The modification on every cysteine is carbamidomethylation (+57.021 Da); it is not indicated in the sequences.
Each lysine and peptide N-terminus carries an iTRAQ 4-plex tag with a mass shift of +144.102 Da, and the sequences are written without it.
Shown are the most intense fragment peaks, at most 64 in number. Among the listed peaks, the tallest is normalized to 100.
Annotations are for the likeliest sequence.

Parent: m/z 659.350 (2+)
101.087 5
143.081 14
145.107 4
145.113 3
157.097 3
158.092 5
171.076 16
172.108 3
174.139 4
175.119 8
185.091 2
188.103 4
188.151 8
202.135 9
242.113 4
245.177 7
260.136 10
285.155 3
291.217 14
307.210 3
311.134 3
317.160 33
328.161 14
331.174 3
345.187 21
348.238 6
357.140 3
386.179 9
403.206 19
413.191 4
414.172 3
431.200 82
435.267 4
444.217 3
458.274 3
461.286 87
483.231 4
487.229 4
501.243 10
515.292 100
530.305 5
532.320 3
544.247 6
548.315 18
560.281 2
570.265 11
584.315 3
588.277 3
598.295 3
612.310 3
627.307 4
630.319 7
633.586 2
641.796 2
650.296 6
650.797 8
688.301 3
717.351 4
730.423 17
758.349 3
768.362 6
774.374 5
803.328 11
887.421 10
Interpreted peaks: 461.286 -> y3, 317.160 -> b2, 730.423 -> y6, 291.217 -> y1, 570.265 -> b5-18, 348.238 -> y2, 174.139 -> a1, 487.229 -> b4, 758.349 -> b7, 588.277 -> b5, 560.281 -> a5
Interpretation: GDP(+15.99)GTP(+15.99)GVP(+15.99)GK, probability 75%
Observed mass: 1316.685 Da

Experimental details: The sample was taken from Homo sapiens. Conditions of this sample: material: brain vessel tissue; groups in itraq mix: control and three intracranial aneurysm subgroups (pooled). Proteolysis was carried out with trypsin. Spectra were recorded on LTQ Orbitrap using HCD fragmentation.